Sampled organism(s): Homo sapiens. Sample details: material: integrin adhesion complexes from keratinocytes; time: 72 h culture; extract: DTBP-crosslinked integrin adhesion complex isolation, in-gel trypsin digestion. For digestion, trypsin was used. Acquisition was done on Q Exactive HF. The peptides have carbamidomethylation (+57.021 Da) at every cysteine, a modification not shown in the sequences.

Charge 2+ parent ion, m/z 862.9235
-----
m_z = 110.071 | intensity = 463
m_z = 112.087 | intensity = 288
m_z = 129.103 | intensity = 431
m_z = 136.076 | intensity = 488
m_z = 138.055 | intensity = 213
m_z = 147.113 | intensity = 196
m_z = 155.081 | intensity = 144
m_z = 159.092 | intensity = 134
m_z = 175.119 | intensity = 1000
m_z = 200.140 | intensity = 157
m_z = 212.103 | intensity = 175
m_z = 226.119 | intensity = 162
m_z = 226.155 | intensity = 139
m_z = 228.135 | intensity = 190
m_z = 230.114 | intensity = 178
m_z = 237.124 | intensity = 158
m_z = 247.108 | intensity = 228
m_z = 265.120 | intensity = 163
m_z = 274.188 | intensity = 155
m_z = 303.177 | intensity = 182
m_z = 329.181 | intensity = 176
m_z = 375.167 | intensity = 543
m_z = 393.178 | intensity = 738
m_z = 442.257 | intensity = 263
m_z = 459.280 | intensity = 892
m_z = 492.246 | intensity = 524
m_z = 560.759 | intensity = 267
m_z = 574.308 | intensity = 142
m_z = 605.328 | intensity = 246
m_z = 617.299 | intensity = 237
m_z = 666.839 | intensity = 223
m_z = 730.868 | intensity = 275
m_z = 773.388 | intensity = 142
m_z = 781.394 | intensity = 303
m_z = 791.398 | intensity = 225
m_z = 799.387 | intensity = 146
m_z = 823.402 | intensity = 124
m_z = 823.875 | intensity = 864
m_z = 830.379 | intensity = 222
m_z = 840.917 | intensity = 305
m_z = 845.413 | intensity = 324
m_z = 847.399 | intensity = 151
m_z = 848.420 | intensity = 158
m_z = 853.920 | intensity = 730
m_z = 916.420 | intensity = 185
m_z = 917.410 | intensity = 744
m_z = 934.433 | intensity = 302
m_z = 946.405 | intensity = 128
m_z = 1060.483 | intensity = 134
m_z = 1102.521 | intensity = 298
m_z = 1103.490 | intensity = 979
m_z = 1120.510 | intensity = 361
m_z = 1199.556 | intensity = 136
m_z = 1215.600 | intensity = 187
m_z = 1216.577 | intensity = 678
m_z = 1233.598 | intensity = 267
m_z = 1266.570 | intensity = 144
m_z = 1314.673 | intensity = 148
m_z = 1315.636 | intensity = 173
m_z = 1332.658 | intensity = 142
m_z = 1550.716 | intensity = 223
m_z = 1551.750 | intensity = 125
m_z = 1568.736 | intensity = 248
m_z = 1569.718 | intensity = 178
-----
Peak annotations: imm. R-NH3 112.087; imm. Y 136.076; imm. W 159.092; y1 175.119; internal-QV-CO 200.140; internal-TQ-H2O 212.103; internal-QV 228.135; internal-TQ 230.114; a2 237.124; b2-H2O 247.108; b2 265.120; internal-TQV 329.181; b3-H2O 375.167; b3 393.178; y3-NH3 442.257; y3 459.280; b4 492.246; y9++ 560.759; y4 574.308; b5 605.328; y10++ 617.299; y11++ 666.839; y12++ 730.868; b6-H2O 773.388; y13++ 781.394; b6 791.398; y7-NH3 830.379; y7 847.399; p-H2O++ 853.920; y8-H2O 916.420; y8-NH3 917.410; y8 934.433; y9-H2O 1102.521; y9-NH3 1103.490; y9 1120.510; y10-H2O 1215.600; y10-NH3 1216.577; y10 1233.598; b11 1266.570; y11-H2O 1314.673; y11-NH3 1315.636; y11 1332.658; b13 1550.716
Peptide matches: {"YTQVLWSGSEDQRR": 0.99}
Modifications: none
Monoisotopic mass: 1723.8278 Da
Mass error: +2.7 ppm
Intensity explained: 74%
Cleavages seen: 10 of 13
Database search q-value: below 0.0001
Precursor neutral mass: 1723.832 Da